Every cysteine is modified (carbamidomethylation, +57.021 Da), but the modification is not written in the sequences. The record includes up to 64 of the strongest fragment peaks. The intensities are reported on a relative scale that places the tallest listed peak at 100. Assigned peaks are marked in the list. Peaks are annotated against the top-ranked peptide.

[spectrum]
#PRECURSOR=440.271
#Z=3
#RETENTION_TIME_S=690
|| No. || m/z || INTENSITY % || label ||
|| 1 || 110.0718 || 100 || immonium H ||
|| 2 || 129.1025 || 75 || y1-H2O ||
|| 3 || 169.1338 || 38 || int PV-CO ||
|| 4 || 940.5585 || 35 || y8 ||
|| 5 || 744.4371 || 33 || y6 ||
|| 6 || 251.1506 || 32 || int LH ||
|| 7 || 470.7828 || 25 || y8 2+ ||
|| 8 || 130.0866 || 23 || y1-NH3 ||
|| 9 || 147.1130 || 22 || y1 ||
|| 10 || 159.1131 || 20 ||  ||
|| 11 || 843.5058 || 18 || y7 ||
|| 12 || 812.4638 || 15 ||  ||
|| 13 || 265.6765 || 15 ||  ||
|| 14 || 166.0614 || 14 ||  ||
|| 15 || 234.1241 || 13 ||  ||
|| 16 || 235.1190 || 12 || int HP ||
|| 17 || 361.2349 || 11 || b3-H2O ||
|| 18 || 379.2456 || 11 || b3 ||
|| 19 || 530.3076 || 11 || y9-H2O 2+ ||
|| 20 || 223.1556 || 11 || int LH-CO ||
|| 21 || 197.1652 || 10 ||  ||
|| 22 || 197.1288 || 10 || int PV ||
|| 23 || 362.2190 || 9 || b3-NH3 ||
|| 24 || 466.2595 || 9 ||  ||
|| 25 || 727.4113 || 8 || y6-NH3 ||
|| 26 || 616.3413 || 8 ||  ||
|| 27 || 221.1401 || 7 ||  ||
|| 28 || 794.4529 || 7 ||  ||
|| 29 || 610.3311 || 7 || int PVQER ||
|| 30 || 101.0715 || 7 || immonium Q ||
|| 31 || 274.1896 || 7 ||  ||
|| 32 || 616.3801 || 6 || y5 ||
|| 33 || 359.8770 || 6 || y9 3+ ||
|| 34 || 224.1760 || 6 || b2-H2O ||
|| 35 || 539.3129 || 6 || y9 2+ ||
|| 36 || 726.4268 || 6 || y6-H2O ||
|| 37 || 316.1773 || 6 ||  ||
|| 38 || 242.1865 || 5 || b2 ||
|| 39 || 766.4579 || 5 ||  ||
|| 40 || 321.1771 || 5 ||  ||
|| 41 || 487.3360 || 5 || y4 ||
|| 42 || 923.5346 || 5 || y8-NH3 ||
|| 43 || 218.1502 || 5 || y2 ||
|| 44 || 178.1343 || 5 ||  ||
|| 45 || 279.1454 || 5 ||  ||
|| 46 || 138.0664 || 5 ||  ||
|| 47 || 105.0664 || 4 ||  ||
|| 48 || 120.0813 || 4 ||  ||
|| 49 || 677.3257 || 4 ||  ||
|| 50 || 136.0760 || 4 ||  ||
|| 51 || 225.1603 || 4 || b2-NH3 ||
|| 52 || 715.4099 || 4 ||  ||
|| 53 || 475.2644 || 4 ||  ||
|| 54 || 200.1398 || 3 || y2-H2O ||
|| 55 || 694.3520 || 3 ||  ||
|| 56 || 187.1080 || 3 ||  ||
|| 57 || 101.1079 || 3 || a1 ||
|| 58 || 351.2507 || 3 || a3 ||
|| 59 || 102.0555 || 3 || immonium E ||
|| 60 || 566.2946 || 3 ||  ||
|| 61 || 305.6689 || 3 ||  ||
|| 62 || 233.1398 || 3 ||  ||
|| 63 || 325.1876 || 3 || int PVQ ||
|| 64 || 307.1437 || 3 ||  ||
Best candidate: KLHPVQERIAK - secure
Modified residues: none
Chemical formula: C59H103N19O15
Calculated monoisotopic mass: 1317.7881 Da
Cleavages seen: 8 of 10
Measured neutral mass: 1317.791 Da

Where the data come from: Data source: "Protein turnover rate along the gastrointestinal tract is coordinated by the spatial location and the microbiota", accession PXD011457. The specimen is from Mus musculus. The sample: fraction: SAX fraction pH 11. For digestion, trypsin was used. Fragmentation type: HCD.